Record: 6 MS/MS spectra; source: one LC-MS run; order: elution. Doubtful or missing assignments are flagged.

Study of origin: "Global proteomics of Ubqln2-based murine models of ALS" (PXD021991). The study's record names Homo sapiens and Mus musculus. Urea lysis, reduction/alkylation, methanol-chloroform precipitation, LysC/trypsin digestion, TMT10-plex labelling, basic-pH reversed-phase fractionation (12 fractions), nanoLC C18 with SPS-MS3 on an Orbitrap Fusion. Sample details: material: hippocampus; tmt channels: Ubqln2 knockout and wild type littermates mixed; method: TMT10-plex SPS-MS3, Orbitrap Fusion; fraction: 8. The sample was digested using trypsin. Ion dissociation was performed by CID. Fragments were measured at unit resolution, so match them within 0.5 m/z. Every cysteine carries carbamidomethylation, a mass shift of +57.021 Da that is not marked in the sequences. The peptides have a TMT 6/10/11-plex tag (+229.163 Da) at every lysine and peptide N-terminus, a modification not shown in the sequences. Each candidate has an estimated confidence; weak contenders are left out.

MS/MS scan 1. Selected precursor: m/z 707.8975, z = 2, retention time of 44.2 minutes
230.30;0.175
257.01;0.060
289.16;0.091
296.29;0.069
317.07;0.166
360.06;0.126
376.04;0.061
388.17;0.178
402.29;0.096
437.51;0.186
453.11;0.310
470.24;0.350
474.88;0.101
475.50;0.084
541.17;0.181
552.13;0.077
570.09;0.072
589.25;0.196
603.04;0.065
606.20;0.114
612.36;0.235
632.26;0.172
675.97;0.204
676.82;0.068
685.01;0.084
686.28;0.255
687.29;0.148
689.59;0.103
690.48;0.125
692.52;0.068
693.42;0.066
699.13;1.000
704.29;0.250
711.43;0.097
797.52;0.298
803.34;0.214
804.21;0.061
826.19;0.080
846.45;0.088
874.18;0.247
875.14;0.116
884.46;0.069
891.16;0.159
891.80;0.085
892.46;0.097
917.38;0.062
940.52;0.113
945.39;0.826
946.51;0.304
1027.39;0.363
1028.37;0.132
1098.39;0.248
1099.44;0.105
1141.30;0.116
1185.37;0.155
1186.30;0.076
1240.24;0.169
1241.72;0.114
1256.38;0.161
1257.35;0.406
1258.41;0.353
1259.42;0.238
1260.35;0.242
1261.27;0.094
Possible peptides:
1. SASNDVAAPVVR: 99%
Precursor error: +1.8 ppm; Bonds covered: 8 of 11
Annotation:
precursor-H2O^2+	699.13
b8	945.39
y10	1027.39
y4	470.24
b8 iso1	946.51
b5-H2O	686.28
b5	704.29
y11	1098.39
y6	612.36
b6	803.34
b4	589.25
y5	541.17
b2	388.17
b1	317.07
y10 iso1	1028.37
y9	940.52
y11 iso1	1099.44
y7	711.43
a1	289.16
a8	917.38
b6 iso1	804.21
y2-NH3	257.01

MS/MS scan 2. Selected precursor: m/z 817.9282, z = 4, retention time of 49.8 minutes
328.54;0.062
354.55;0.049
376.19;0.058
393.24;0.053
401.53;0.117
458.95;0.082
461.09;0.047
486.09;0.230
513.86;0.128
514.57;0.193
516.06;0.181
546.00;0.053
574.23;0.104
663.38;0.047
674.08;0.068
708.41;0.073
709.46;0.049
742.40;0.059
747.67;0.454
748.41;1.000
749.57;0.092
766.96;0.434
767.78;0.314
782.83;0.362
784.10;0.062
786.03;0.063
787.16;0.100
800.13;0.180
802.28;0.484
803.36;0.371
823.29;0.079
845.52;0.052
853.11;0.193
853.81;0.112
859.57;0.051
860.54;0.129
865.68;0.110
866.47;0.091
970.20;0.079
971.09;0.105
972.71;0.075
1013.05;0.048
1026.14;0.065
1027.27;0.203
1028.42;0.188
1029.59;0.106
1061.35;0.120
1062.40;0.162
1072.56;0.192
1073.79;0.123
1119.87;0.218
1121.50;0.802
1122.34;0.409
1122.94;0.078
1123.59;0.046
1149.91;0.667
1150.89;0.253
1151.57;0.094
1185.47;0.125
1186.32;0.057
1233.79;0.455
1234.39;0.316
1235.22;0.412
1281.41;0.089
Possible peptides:
1. QTSQQPAGPPAQQRPPPQGGPPQPGPGPQR at M+1: 60%
2. QTSQQPAGPPAQQRPPPQGGPPQ(deam)PGPGPQR: 5%
3. Q(deam)TSQQPAGPPAQQRPPPQGGPPQPGPGPQR: 5%
4. something unlisted: 30%
Annotation (top candidate):
y22^2+	1121.50
y23^2+	1149.91
b5	802.28
y25^2+	1233.79
y23^3+	766.96
y16^2+	782.83
b20^2+	1119.87
b14^2+	853.11
y21^2+	1072.56
y10^2+	516.06
b18^2+	1062.40
y17^2+	860.54
y24^2+	1185.47
y26^3+	865.68
y29^3+	971.09
y17^3+	574.23
y7	708.41

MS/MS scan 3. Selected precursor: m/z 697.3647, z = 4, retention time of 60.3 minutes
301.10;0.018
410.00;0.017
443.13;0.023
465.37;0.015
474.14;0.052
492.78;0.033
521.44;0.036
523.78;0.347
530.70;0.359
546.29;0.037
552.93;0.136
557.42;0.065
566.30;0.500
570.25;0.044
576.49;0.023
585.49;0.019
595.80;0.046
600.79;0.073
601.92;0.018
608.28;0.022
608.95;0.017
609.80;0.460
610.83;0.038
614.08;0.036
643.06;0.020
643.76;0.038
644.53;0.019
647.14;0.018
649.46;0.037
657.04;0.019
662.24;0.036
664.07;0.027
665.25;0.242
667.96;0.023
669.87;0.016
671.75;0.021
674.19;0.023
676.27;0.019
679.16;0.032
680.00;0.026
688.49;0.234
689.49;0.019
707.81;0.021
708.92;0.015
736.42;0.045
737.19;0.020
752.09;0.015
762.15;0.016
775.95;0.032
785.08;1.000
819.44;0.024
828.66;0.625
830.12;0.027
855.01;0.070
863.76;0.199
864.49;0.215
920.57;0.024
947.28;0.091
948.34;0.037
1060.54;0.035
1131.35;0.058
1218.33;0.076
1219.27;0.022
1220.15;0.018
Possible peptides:
1. ASSATDGQLASPGEN(deam)GEVRPGQAK: 85%
2. something unlisted: 15%
Precursor error: +1.8 ppm; Bonds covered: 8 of 23; Protein: Protein kinase C epsilon type (Prkce, P16054)
Annotation:
y13^2+	785.08
y14^2+	828.66
b10^2+	566.30
b11^2+	609.80
b9^2+	530.70
y13^3+	523.78
y15^2+	863.76
y14^3+	552.93
b8	947.28
b11	1218.33
b10	1131.35
y12^2+	736.42
b4	546.29
b8 iso1	948.34
b9	1060.54
y7^2+	492.78
y16^2+	920.57
y6^2+	443.13
b11 iso1	1219.27

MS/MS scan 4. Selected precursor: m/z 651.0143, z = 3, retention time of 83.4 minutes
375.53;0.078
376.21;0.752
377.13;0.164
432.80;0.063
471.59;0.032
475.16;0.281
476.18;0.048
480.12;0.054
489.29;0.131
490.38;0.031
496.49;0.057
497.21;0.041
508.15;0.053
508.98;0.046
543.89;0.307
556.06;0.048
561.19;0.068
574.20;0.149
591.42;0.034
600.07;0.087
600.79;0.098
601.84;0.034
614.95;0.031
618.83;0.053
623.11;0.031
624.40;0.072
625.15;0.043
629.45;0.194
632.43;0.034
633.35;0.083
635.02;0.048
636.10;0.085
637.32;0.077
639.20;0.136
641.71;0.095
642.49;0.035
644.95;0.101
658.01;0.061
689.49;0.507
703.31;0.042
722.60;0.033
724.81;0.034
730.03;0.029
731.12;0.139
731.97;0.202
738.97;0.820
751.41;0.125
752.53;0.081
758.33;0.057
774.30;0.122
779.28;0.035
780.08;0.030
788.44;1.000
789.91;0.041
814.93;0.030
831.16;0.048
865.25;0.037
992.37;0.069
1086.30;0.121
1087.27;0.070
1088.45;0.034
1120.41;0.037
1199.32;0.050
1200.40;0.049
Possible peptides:
1. VEEENQGAIDM(ox)IK at M+1: 90%
2. VEEEN(deam)QGAIDM(ox)IK: 10%
Bonds covered: 5 of 12; Protein: Cytospin-B (Specc1, Q5SXY1)
Annotation (top candidate):
y1	376.21
b8^2+	543.89
y1 iso1	377.13
b11^2+	731.12
y2	489.29
y4	751.41
precursor-H2O^3+	644.95
b9^2+	600.79
b7^2+	508.15
y2 iso1	490.38

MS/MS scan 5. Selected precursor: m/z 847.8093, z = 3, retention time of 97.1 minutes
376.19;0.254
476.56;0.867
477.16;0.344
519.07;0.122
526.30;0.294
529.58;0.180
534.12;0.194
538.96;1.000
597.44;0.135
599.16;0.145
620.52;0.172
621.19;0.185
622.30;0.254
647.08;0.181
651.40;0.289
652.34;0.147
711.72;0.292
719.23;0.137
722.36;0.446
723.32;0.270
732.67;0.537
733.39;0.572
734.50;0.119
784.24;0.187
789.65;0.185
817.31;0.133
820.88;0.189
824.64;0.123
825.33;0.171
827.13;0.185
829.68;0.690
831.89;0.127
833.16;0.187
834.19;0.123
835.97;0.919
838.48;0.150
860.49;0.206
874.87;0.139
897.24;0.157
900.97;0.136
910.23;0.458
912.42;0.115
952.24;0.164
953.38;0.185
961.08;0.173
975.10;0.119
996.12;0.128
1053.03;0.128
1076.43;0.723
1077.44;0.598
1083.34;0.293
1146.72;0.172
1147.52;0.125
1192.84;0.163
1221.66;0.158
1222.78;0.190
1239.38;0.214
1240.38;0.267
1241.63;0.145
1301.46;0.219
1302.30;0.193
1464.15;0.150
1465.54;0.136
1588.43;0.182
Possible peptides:
1. RPLSGPDVSTPQPGSLTSGTK at M+1: 99%
Bonds covered: 9 of 20; Protein: Serine/threonine-protein kinase PAK 4 (Pak4, Q8BTW9)
Annotation:
y9^2+	538.96
b7^2+	476.56
y9	1076.43
y9 iso1	1077.44
b12^2+	733.39
b16^2+	910.23
y5	722.36
y2	477.16
b8^2+	526.30
b20^2+	1083.34
y11^2+	651.40
y1	376.19
y11	1301.46
b10	1239.38
y3	534.12
y11 iso1	1302.30
y4	621.19
b10^2+	620.52
y16^2+ or b16-H2O^2+	900.97
y6-H2O	817.31

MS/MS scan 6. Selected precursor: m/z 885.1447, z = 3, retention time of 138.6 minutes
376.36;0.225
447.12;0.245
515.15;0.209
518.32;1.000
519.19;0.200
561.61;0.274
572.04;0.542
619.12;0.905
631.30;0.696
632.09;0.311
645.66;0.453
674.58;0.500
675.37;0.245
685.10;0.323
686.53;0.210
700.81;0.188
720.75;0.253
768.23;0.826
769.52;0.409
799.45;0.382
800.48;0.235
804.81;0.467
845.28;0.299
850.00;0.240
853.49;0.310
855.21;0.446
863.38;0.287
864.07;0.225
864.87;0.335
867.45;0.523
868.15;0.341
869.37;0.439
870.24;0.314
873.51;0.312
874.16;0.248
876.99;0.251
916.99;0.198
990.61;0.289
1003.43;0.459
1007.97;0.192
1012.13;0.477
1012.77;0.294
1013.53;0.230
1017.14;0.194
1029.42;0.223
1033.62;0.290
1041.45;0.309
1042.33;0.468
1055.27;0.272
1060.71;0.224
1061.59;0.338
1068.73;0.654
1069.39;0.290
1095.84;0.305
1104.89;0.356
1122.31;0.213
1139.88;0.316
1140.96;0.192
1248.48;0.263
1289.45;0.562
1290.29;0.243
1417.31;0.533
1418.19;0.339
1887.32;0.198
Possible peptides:
1. GGIDINTCNQN(deam)GLNALHLAAK: 65%
2. GGIDIN(deam)TCNQNGLNALHLAAK: 25%
3. something unlisted: 10%
Annotation (top candidate):
y3	518.32
y10^2+ or y15^3+	619.12
y5	768.23
y4	631.30
b18^2+	1068.73
b4	572.04
b11	1417.31
b17^2+	1012.13
b8-H2O	1042.33
b6	799.45
b11 iso1	1418.19
b5	685.10
b20^2+	1139.88
y17^2+	1041.45
y6-H2O	863.38
y2	447.12
b6 iso1	800.48
y3 iso1	519.19